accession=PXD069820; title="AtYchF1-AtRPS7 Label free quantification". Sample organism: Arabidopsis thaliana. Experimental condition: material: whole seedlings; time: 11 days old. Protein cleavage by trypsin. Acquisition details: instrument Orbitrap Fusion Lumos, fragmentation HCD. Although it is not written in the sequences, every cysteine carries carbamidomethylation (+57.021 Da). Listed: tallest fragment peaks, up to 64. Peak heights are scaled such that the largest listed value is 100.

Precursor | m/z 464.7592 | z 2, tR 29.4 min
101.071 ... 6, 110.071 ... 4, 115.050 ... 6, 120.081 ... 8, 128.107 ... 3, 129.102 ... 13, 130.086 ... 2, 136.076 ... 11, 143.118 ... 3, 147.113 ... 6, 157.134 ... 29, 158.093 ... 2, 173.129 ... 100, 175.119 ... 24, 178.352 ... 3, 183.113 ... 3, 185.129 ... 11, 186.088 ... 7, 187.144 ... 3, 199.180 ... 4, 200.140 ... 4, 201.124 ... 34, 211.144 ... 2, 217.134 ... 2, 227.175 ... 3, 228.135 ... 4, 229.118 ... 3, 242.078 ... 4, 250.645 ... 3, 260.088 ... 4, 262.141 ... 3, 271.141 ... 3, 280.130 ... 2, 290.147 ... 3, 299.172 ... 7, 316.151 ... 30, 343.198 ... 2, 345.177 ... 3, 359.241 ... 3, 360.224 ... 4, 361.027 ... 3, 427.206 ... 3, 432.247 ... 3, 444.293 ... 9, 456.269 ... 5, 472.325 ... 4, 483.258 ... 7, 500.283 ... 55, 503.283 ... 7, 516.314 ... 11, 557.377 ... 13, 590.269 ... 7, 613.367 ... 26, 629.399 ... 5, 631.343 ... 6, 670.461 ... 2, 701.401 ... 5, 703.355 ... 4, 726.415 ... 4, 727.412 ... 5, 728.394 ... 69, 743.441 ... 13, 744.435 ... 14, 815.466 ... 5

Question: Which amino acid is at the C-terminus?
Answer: Residue: arginine (R).

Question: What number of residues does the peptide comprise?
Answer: 8 amino acid residues.

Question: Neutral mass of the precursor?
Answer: By the relation M = (m/z − 1.00728) × 2, M is 927.504 Da.

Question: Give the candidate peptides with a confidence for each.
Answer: TVDIPLDR (prob. 0.99)

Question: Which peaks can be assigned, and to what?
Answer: y1-NH3 (158.093) | a2 (173.129) | y1 (175.119) | b2-H2O (183.113) | b2 (201.124) | internal IP (211.144) | internal DI (229.118) | y4++ (250.645) | y2 (290.147) | b3 (316.151) | y4-NH3 (483.258) | y4 (500.283) | y5 (613.367) | y6 (728.394)
Another precursor seems to contribute: ALNLGVNVK, charge 2, m/z 464.29; its peaks: y1 (147.113) | b2 (185.129) | b3 (299.172) | y3 (360.224) | y5 (516.314) | y6 (629.399) | y7 (743.441)